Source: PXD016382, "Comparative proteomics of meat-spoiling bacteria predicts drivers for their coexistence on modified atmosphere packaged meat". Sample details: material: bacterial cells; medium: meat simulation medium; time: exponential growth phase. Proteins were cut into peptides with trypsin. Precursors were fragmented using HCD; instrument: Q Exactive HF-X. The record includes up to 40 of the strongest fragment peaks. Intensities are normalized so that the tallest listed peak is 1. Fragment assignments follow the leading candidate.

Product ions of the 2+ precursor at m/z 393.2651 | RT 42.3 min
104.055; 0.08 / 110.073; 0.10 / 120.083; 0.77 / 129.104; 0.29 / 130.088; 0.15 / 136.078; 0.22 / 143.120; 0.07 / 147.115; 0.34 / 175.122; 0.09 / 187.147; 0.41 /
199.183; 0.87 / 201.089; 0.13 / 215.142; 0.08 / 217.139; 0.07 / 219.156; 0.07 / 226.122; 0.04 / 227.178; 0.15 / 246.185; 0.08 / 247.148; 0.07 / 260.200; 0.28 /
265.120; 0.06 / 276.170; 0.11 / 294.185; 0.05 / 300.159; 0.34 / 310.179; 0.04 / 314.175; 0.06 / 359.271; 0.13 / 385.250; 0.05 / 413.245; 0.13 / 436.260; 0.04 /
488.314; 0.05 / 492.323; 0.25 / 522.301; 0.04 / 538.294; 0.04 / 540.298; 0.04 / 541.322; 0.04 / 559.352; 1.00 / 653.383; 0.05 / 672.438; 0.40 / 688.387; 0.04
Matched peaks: 129.104 [y1-H2O] | 130.088 [y1-NH3] | 147.115 [y1] | 199.183 [a2] | 201.089 [int. AE] | 227.178 [b2] | 260.200 [y2] | 300.159 [int. AEV] | 314.175 [int. IAE] | 359.271 [y3] | 413.245 [int. IAEV] | 488.314 [y4] | 559.352 [y5] | 672.438 [y6]
Likeliest peptide: IIAEVLK
Reliability: firm
Lower-ranked matches: none in contention
Formula: C37H68N8O10
Monoisotopic mass: 784.5058 Da
Error: +12.5 ppm
Share of listed intensity explained: 59%
Bonds covered: 6 of 6
From protein: Na+/H+ antiporter (RAK27_06485, A0AAW9K1A9)
Measured neutral mass: 784.516 Da
Residues whose order the peaks leave open: none